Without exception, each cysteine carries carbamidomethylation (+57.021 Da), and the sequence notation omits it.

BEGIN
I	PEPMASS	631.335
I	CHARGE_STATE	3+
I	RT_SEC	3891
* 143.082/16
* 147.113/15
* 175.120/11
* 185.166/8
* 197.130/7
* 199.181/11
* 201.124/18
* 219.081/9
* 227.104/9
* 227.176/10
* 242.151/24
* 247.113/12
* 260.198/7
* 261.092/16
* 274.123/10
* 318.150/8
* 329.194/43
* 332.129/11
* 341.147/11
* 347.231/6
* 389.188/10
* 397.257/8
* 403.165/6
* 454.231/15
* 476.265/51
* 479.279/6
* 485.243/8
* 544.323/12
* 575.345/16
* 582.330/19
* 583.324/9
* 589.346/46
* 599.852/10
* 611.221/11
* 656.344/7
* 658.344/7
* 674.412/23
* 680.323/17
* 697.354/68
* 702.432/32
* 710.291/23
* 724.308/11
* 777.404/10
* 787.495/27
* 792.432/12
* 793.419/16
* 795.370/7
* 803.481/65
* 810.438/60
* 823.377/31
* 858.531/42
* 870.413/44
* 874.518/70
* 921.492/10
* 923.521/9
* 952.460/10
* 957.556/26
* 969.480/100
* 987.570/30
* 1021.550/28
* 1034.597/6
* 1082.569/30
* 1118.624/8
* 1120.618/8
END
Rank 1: DLKPENILVD(-h2o)NDFHIK, 0.45; DLKPENILVDND(-h2o)FHIK, 0.45
Positional isomers that this scan does not fully resolve.
Protein match: Receptor-interacting serine/threonine-protein kinase 1 (RIPK1, Q13546)
Observed mass: 1890.983 Da
Assigned peaks for the leading candidate: 147.113: y1, 201.124: a2, 260.198: y2, 341.147: int PEN, 397.257: y3, 454.231: int PENI, 485.243: y8++, 544.323: y4, 680.323: b6-NH3, 697.354: b6, 792.432: b7-H2O, 793.419: b7-NH3, 810.438: b7, 870.413: y7, 923.521: b8, 952.460: y8-NH3, 969.480: y8, 1082.569: y9

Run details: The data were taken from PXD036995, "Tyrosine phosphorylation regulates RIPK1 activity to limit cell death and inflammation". The sample is from Homo sapiens. Sample details: strain: HEK293T; material: cells; genotype: overexpression of Flag-tagged human RIPK1; treatment: anti-Flag pull-down of Flag-RIPK1; extract: anti-Flag immunoprecipitate, in-gel tryptic digest. Peptides were generated by digestion with trypsin. Tandem mass spectra were obtained on Orbitrap Fusion by means of HCD fragmentation.